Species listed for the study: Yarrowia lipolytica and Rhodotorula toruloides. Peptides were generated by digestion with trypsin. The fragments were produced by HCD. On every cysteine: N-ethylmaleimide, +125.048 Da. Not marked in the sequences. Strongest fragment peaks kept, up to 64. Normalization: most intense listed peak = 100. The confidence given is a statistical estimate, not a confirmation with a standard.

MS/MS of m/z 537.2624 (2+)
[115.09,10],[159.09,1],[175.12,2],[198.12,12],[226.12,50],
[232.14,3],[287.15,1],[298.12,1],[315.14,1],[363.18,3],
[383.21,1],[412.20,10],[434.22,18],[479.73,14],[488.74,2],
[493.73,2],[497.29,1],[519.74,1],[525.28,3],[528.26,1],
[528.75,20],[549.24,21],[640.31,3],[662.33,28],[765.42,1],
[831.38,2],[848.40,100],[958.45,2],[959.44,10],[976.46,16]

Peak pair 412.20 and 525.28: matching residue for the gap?
That is a gap of 113.08, so it matches leucine or isoleucine (L/I) (residue mass 113.08).

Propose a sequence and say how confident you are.
PQWLDAMGR [0.99]

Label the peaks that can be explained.
175.12 y1 +R, 232.14 y2 +G, 363.18 y3 +M, 434.22 y4 +A, 549.24 y5 +D, 662.33 y6 +L, 848.40 y7 +W, 976.46 y8 +Q, 488.74 y8++, 226.12 b2 +PQ, 412.20 b3 +W, 525.28 b4 +L, 640.31 b5 +D, 831.38 y7-NH3, 958.45 y8-H2O, 959.44 y8-NH3, 479.73 y8-H2O++, 198.12 a2, 497.29 a4, 528.26 precursor-H2O++, 528.75 precursor-NH3++, 287.15 QW-CO internal, 315.14 QW internal, 159.09 imm W

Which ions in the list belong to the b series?
b2, b3, b4 and b5.

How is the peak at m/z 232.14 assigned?
m/z 232.14 is assigned as y2, that is, the last 2 residues (GR), charge 1+.